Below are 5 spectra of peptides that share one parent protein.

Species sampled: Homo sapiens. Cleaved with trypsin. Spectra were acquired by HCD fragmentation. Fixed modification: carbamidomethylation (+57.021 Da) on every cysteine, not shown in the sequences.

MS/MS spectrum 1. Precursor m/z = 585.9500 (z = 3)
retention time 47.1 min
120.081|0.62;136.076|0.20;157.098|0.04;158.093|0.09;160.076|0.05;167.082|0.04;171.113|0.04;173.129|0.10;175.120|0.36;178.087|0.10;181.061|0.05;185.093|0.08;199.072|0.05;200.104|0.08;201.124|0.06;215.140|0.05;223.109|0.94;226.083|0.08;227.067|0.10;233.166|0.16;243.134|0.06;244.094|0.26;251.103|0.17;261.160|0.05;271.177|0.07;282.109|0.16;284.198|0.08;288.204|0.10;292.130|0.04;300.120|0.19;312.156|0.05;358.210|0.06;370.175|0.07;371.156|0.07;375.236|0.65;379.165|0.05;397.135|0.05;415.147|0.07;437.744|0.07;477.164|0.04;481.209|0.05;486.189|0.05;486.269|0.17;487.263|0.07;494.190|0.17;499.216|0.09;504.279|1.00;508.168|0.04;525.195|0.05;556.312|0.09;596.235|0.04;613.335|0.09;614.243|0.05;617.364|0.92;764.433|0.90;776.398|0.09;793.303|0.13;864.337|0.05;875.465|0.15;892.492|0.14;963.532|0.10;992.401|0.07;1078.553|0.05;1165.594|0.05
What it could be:
* SYQDPSN[+0.9840]AQFLESIR, probability 90%
Peaks accounted for: 120.081: Imm-F | 136.076: Imm-Y | 157.098: internal PS-CO | 158.093: y1-NH3 | 167.082: internal PS-H2O | 173.129: internal SI-CO | 175.120: y1 | 185.093: internal PS | 200.104: internal AQ | 201.124: internal SI | 215.140: internal LE-CO | 223.109: a2 | 233.166: internal FL-CO | 243.134: internal LE | 244.094: internal QD | 251.103: b2 | 261.160: internal FL | 271.177: y2-NH3 | 282.109: internal DPS-H2O | 288.204: y2 | 292.130: internal YQ | 300.120: internal DPS | 358.210: y3-NH3 | 371.156: internal PSN[+0.9840]A | 375.236: y3 | 379.165: b3 | 415.147: internal DPSN[+0.9840] | 437.744: y7-H2O^2+ | 477.164: b4-NH3 | 486.269: y4-H2O | 494.190: b4 | 499.216: internal PSN[+0.9840]AQ | 504.279: y4 | 617.364: y5 | 764.433: y6 | 793.303: b7 | 864.337: b8 | 875.465: y7-NH3 | 892.492: y7 | 963.532: y8 | 992.401: b9 | 1078.553: y9 | 1165.594: y10

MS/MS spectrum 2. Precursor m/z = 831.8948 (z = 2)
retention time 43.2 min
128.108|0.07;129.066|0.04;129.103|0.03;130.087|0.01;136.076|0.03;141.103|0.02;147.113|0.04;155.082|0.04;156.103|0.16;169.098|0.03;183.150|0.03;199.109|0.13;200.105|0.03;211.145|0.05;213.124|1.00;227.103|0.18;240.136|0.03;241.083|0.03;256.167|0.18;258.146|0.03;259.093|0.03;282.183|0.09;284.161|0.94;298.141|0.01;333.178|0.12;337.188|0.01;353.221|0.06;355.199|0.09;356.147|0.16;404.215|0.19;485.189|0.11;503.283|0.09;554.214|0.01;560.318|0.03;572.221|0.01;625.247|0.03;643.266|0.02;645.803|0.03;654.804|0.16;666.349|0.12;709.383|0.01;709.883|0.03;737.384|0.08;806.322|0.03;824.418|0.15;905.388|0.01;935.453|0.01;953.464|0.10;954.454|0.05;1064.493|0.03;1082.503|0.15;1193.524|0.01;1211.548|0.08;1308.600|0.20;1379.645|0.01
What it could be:
* [+42.0106]-LGAAPEEESAYVAGEK, probability 99%
Peaks accounted for: 128.108: a1 | 129.066: internal GA | 129.103: y1-H2O | 130.087: y1-NH3 | 136.076: Imm-Y | 141.103: internal AP-CO | 147.113: y1 | 156.103: b1 | 169.098: internal AP | 199.109: internal PE-CO | 200.105: internal GAA | 213.124: b2 | 227.103: internal PE | 240.136: internal AAP | 241.083: internal EE-H2O | 256.167: a3 | 258.146: y2-H2O | 259.093: internal EE | 284.161: b3 | 298.141: internal APE | 333.178: y3 | 337.188: b4-H2O | 355.199: b4 | 356.147: internal PEE | 404.215: y4 | 485.189: internal PEEE | 503.283: y5 | 572.221: internal PEEES | 645.803: y12-H2O^2+ | 654.804: y12^2+ | 666.349: y6 | 737.384: y7 | 824.418: y8 | 935.453: y9-H2O | 953.464: y9 | 1064.493: y10-H2O | 1082.503: y10 | 1211.548: y11 | 1308.600: y12 | 1379.645: y13

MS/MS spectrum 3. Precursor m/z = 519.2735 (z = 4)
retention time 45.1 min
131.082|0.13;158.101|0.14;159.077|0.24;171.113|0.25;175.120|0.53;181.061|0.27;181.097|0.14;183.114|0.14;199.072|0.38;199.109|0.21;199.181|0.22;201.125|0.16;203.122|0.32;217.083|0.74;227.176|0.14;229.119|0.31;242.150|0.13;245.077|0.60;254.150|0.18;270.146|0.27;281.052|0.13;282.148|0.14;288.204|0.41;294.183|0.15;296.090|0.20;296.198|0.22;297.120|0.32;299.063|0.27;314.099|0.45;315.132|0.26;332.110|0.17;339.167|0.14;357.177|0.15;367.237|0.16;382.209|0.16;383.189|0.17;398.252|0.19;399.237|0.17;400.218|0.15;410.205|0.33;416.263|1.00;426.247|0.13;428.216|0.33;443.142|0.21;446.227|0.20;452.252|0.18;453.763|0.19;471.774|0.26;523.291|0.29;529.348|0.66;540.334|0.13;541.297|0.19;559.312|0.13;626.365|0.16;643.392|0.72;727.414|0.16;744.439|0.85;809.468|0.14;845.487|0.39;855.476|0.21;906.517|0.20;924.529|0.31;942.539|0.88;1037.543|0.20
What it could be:
* ASSSILIDESEPTTNIQIR, probability 99%
Peaks accounted for: 131.082: a2 | 159.077: b2 | 171.113: internal PT-CO | 175.120: y1 | 181.097: internal PT-H2O | 183.114: internal SI-H2O | 199.072: internal ES-H2O | 199.109: internal PT | 199.181: internal IL-CO | 201.125: internal SI | 217.083: internal ES | 227.176: internal IL | 229.119: internal ID | 242.150: internal IQ | 245.077: internal DE | 288.204: y2 | 314.099: internal DES-H2O | 315.132: b4-H2O | 332.110: internal DES | 398.252: y3-H2O | 399.237: y3-NH3 | 416.263: y3 | 428.216: b5-H2O | 446.227: b5 | 471.774: y8^2+ | 529.348: y4 | 541.297: b6-H2O | 559.312: b6 | 626.365: y5-NH3 | 643.392: y5 | 727.414: y6-NH3 | 744.439: y6 | 845.487: y7 | 924.529: y8-H2O | 942.539: y8 | 1037.543: p^2+

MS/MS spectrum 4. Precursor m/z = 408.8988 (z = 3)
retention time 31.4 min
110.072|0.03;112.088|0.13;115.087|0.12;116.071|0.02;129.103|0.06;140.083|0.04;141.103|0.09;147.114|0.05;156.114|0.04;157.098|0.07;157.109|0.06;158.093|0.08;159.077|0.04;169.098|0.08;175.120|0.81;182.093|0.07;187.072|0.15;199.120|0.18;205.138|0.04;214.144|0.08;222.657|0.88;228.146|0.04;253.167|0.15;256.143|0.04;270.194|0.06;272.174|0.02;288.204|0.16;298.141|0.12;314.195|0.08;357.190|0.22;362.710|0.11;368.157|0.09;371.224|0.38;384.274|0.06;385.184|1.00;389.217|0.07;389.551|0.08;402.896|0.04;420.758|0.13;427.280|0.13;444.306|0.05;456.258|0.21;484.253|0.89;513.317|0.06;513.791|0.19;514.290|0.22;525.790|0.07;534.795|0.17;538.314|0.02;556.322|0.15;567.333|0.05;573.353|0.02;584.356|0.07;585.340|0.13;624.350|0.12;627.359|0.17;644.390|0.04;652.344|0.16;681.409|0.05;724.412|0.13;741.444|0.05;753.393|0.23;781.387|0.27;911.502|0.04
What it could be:
* [+42.0106]-RGEVPAELRR, probability 99%
Peaks accounted for: 112.088: Imm-R-NH3 | 141.103: internal PA-CO | 157.109: y1-H2O | 158.093: y1-NH3 | 159.077: internal GE-CO | 169.098: internal PA | 175.120: y1 | 187.072: internal GE | 199.120: b1 | 214.144: y3-NH3^2+ | 222.657: y3^2+ | 228.146: a2 | 256.143: b2 | 270.194: internal LR | 298.141: internal PAE | 314.195: y2-NH3 | 357.190: a3 | 362.710: y6-NH3^2+ | 368.157: b3-NH3 | 371.224: y6^2+ | 385.184: b3 | 402.896: p-H2O^3+ | 420.758: y7^2+ | 427.280: y3-NH3 | 444.306: y3 | 456.258: a4 | 484.253: b4 | 513.791: y9^2+ | 514.290: y9^2+ isotope | 525.790: b9^2+ | 556.322: y4-NH3 | 573.353: y4 | 624.350: a6 | 627.359: y5-NH3 | 644.390: y5 | 652.344: b6 | 724.412: y6-NH3 | 741.444: y6 | 753.393: a7 | 781.387: b7

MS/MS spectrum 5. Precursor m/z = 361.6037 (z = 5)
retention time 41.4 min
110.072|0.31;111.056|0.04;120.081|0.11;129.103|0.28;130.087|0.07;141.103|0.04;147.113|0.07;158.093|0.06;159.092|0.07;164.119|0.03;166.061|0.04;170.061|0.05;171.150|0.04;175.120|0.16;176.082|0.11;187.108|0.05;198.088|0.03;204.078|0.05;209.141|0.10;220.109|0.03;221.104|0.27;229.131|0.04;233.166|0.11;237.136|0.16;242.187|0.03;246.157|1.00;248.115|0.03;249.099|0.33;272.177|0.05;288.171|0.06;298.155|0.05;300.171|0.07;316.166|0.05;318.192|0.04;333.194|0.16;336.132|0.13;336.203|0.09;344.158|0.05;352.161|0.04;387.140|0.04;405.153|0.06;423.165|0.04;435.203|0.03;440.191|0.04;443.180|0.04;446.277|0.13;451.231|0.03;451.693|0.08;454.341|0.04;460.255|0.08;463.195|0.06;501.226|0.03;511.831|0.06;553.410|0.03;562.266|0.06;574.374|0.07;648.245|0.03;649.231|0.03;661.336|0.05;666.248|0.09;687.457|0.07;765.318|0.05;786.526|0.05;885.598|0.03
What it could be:
* QHSSQDVHVVLKLWK, probability 99%
Peaks accounted for: 110.072: Imm-H | 129.103: y1-H2O | 130.087: y1-NH3 | 147.113: y1 | 159.092: Imm-W | 248.115: b2-H2O | 249.099: b2-NH3 | 316.166: y2-NH3 | 333.194: y2 | 336.132: b3-NH3 | 336.203: internal VHV | 352.161: internal DVH | 423.165: b4-NH3 | 440.191: b4 | 446.277: y3 | 451.231: internal DVHV | 451.693: b8-NH3^2+ | 454.341: internal VLKL | 501.226: b9-NH3^2+ | 511.831: y8^2+ | 574.374: y4 | 666.248: b6-NH3 | 687.457: y5 | 765.318: b7-NH3 | 786.526: y6 | 885.598: y7

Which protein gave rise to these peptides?
NSFL1 cofactor p47 (NSFL1C, Q9UNZ2).

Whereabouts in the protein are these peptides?
LGAAPEEESAYVAGEK (157-172), QHSSQDVHVVLKLWK (174-188), SYQDPSNAQFLESIR (200-214), RGEVPAELRR (215-224), ASSSILIDESEPTTNIQIR (283-301).

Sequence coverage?
75 of 370 residues, which is 20%.